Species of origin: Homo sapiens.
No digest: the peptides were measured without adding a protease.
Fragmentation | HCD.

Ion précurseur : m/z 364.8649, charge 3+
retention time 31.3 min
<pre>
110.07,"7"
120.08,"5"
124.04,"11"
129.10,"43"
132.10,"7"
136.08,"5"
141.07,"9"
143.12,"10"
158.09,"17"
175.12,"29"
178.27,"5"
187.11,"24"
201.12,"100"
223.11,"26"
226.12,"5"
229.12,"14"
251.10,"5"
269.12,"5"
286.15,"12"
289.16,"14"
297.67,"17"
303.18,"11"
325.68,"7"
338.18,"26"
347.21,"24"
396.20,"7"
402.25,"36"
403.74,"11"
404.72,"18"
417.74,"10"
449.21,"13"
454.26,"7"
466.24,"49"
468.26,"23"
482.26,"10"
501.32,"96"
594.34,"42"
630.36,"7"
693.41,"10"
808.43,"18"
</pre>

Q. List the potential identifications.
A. NAVDVKQYR
Certainty: very high

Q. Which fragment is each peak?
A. 136.08 = imm(Y); 158.09 = a2; 175.12 = y1; 289.16 = y4-NH3²⁺; 297.67 = y4²⁺; 338.18 = y2; 347.21 = y5²⁺; 396.20 = y6-NH3²⁺; 404.72 = y6²⁺; 449.21 = y3-NH3; 454.26 = y7²⁺; 466.24 = y3; 594.34 = y4; 693.41 = y5; 808.43 = y6